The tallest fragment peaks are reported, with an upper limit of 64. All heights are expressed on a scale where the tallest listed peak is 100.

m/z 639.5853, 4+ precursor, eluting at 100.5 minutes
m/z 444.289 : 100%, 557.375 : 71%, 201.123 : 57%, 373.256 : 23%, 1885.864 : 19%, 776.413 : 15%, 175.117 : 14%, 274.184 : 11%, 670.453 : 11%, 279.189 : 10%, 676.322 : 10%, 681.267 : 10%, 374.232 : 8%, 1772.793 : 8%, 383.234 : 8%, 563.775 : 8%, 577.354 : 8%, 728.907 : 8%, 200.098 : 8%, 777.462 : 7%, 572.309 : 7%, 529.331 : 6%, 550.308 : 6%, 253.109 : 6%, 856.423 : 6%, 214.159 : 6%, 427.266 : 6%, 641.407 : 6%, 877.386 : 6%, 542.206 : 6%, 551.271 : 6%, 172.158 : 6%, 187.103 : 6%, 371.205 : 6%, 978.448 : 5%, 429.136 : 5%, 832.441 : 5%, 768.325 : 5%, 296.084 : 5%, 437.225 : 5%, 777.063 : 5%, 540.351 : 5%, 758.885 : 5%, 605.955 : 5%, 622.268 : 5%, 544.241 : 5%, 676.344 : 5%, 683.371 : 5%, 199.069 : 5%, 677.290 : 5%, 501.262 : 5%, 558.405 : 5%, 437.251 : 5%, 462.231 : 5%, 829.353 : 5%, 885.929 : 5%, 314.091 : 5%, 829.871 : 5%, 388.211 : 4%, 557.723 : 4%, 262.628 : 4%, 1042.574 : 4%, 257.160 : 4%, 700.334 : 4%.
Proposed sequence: DIEDSIKGELSGHFEDLLLAVVR - very likely, 90%
Chemical formula: C113H183N29O38; Monoisotopic mass: 2554.3279 Da; Error: -6.2 ppm; Explained intensity: 56%; From protein: Annexin A3 (Anxa3, P14669); Position in protein: 224-246; Measured neutral mass: 2554.312 Da
Interpreted peaks: 444.289 (y4+), 557.375 (y5+), 201.123 (a2+), 373.256 (y3+), 1885.864 (b17+), 776.413 (y21+++), 175.117 (y1+), 274.184 (y2+), 670.453 (y6+), 279.189 (y5++), 1772.793 (b16+), 427.266 (y4-NH3+), 542.206 (b5-H2O+), 540.351 (y5-NH3+), 257.160 (y2-NH3+)

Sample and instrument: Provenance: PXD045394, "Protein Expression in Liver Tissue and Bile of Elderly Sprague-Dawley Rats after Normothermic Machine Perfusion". The sample analysed here came from Rattus norvegicus. Experimental condition: strain: Sprague-Dawley; material: liver tissue. The protein sample was treated with trypsin for digestion. Instrument used: impact II.